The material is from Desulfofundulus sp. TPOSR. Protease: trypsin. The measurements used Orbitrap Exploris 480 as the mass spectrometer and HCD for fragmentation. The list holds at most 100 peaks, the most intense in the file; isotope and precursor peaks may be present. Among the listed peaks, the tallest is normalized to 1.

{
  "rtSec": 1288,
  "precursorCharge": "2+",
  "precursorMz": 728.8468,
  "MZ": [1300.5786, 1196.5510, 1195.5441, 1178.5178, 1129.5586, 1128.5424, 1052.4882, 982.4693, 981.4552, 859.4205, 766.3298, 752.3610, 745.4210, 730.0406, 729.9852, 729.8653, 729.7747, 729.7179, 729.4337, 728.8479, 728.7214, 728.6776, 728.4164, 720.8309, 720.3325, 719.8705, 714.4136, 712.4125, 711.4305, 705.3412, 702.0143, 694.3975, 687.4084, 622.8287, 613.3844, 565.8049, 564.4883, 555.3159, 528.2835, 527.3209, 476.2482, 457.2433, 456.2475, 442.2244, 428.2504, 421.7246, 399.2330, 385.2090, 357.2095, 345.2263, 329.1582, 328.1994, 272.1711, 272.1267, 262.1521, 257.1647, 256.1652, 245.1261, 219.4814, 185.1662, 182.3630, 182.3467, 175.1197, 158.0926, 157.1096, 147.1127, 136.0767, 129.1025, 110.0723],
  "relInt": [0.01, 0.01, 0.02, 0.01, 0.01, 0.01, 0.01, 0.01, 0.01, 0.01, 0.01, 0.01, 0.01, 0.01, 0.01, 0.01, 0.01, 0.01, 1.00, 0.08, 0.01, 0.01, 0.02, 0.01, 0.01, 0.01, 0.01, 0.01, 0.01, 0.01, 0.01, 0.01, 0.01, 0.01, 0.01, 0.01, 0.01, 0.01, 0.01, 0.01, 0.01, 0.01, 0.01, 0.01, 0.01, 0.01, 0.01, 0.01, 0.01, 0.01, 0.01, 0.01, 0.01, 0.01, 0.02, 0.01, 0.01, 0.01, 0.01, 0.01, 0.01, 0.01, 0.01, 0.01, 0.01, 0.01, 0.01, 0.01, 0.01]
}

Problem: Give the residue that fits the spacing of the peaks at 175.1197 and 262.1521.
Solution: The distance between the peaks is 87.0324, which fits the residue mass of serine (S), 87.0320.

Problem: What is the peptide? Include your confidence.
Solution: RGDYVNFEVDSR (99%)

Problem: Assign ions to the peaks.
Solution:
136.0767 → imm. Y
157.1096 → y1-H2O
158.0926 → y1-NH3
175.1197 → y1
245.1261 → y2-NH3
262.1521 → y2
329.1582 → b3
476.2482 → y4
705.3412 → b6
720.3325 → precursor-NH3++
720.8309 → precursor-NH3++ M+1
728.8479 → precursor++
752.3610 → y6
981.4552 → b8
1128.5424 → y9
1178.5178 → b10-NH3
1195.5441 → b10
1196.5510 → b10 M+1
1300.5786 → y11

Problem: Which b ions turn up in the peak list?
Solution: b3, b6, b8 and b10.

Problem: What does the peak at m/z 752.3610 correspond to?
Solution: You are looking at y6 at m/z 752.3610, which corresponds to the last 6 residues (FEVDSR), charge 1+.